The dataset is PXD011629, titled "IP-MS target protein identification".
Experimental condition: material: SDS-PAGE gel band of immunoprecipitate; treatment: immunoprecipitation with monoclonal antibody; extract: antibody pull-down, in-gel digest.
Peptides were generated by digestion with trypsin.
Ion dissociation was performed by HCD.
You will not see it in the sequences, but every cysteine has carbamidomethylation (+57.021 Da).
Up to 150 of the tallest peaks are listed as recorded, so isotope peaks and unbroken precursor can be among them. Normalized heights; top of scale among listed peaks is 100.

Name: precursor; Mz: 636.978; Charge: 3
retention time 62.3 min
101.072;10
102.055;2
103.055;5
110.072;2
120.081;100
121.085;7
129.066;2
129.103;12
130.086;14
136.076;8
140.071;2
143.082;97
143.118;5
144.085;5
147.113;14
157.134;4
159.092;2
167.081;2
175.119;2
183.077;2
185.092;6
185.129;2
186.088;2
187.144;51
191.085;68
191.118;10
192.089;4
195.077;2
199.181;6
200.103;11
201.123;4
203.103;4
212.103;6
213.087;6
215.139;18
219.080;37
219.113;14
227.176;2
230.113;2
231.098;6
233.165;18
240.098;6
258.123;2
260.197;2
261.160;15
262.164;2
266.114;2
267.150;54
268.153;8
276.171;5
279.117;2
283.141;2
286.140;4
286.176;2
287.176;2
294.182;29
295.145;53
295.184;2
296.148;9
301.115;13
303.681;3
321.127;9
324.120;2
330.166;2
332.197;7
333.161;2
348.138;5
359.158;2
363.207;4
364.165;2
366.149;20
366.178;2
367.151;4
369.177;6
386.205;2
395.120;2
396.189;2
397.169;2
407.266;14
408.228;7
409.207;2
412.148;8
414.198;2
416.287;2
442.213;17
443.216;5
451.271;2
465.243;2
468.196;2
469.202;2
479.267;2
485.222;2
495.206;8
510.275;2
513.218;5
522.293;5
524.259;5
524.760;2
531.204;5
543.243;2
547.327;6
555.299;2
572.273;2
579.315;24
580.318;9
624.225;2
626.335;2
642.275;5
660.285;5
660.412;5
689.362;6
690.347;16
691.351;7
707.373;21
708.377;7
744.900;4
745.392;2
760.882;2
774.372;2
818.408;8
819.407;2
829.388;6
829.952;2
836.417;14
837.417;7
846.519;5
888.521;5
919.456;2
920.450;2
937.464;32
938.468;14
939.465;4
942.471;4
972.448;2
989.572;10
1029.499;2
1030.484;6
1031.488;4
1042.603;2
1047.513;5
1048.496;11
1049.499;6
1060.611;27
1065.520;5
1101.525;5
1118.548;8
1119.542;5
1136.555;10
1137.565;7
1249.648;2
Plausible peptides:
#1 SMFFFLAQTEQGDIFK (confidence 0.99)
Elemental formula: C90H129N19O25S | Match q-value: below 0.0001 | Measured neutral mass: 1907.912 Da
What each peak is:
ion	m/z
y1	147.113
y2	294.182
y3	407.266
y4	522.293
y5	579.315
y6	707.373
y7	836.417
y8	937.464
y9	1065.520
y10	1136.555
y11	1249.648
b2	219.080
b3	366.149
b4	513.218
b5	660.285
y1-H2O	129.103
y1-NH3	130.086
y2-H2O	276.171
y6-H2O	689.362
y6-NH3	690.347
y7-H2O	818.408
y8-H2O	919.456
y9-H2O	1047.513
y9-NH3	1048.496
y9-H2O++	524.259
y10-H2O	1118.548
b3-H2O	348.138
b4-H2O	495.206
b5-H2O	642.275
a2	191.085
a4	485.222
int. LA-CO	157.134
int. LA	185.129
int. QG	186.088
int. AQ	200.103
int. TE-CO	203.103
int. QT-H2O	212.103
int. TE-H2O	213.087
int. QT	230.113
int. TE	231.098
int. FL-CO	233.165
int. FL	261.160
int. FF-CO	267.150
int. MF	279.117
int. GDI	286.140
int. FF	295.145
int. QGD	301.115
int. FLA	332.197
int. QTE	359.158
int. FFL	408.228
int. QGDI	414.198
int. FFF	442.213
int. FFLA	479.267
int. FFFL	555.299
imm. Q	101.072
imm. E	102.055
imm. F	120.081
imm. F M+1	121.085
a2 M+1	192.089
int. FL M+1	262.164
int. FF-CO M+1	268.153
y2 M+1	295.184
int. FF M+1	296.148
b3 M+1	367.151
int. FFF M+1	443.216
y9-H2O++ M+1	524.760
y5 M+1	580.318
y6-NH3 M+1	691.351
y6 M+1	708.377
y7-H2O M+1	819.407
y7 M+1	837.417
y8 M+1	938.468
y8 M+2	939.465
y9-NH3 M+1	1049.499
y10-H2O M+1	1119.542
y10 M+1	1137.565
Probable second peptide in the scan: TLATDILMGVLK, 2+, precursor 637.87. Ions: b2 215.139, y2 260.197, b3 286.176, y4 416.287, y5 547.327, y6 660.412, y8 888.521, y9 989.572, y10 1060.611